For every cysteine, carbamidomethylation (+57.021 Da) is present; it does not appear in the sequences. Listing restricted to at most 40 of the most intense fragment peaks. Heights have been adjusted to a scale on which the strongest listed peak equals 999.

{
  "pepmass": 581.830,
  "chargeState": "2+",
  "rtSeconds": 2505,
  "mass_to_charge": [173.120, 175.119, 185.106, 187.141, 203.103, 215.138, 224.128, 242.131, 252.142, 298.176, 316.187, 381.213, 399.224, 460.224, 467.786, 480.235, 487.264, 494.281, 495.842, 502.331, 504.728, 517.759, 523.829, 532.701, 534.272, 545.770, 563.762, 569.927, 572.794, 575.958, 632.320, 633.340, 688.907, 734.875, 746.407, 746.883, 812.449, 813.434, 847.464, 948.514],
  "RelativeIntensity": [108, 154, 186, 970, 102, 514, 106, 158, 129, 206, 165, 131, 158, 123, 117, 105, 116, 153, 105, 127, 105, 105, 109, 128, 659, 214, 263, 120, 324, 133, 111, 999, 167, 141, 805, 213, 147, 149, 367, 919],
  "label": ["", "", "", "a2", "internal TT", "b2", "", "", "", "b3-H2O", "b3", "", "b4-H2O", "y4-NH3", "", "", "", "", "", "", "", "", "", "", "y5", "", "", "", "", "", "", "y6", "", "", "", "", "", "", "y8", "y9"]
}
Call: TLTTIVGGCIK 90%
Modifications: only the fixed ones | Chemical formula: C50H91N13O16S | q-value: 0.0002 | From protein: Pentatricopeptide repeat domain-containing protein (TGME49_252210, S8FAS9) | Location: 1262-1272 | Observed mass: 1161.645 Da | Residues whose order the peaks leave open: T1-L2, T4-I5, G7-K11

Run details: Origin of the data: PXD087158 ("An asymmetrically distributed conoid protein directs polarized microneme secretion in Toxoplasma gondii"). The sample was prepared from Toxoplasma gondii ME49. Sample conditions: extract: streptavidin enrichment of biotinylated proteins, in-gel tryptic digest. Proteolytic enzyme: trypsin.